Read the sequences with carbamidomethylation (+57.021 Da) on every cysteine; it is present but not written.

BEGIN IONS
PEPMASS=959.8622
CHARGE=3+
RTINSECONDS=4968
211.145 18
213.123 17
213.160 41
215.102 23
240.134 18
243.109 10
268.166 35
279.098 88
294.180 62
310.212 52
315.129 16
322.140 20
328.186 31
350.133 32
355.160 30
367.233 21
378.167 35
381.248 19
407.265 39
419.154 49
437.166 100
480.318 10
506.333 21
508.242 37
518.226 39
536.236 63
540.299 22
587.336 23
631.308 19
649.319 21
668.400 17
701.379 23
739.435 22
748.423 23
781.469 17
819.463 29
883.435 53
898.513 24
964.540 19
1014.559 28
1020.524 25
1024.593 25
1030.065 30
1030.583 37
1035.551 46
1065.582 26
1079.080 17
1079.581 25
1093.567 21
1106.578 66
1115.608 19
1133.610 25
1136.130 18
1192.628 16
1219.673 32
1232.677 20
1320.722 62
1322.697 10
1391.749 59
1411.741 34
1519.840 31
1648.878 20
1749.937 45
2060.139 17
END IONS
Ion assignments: [(213.160, "internal VI"), (215.102, "internal DV"), (243.109, "internal NQ"), (268.166, "internal VAP"), (279.098, "internal YD"), (294.180, "y2"), (310.212, "internal PVI"), (315.129, "internal EAN"), (322.140, "b3"), (328.186, "internal DVI"), (350.133, "internal AYD"), (367.233, "internal VAPV"), (378.167, "internal YDV"), (381.248, "internal IVAP"), (407.265, "y3"), (419.154, "b4-H2O"), (437.166, "b4"), (506.333, "y4"), (508.242, "a5"), (518.226, "b5-H2O"), (536.236, "b5"), (540.299, "internal PVITE"), (631.308, "b6-H2O"), (649.319, "b6"), (668.400, "internal PVITEK"), (748.423, "y6"), (819.463, "y7"), (1030.065, "b20++"), (1035.551, "y9"), (1065.582, "b21++"), (1106.578, "y10"), (1219.673, "y11"), (1320.722, "y12"), (1391.749, "y13"), (1519.840, "y14"), (1648.878, "y15"), (1749.937, "y16")]
What it could be:
- SAYDVIVAPVITEKATLASEANQVIFK (prob. 0.99)
Modifications: none; Elemental formula: C131H213N31O41; Error: +3.9 ppm; Share of listed intensity explained: 69%; Bonds covered: 17 of 26; Precursor neutral mass: 2876.565 Da

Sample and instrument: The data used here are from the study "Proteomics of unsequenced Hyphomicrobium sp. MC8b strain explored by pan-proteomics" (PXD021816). Sample origin: Hyphomicrobium sp. MC8b. Sample conditions: strain: MC8b; material: cells; medium: mineral minimal medium; time: exponential phase; genome: PRJEB40967. The digestion used trypsin. The mass spectrometer used for acquisition was Q Exactive HF.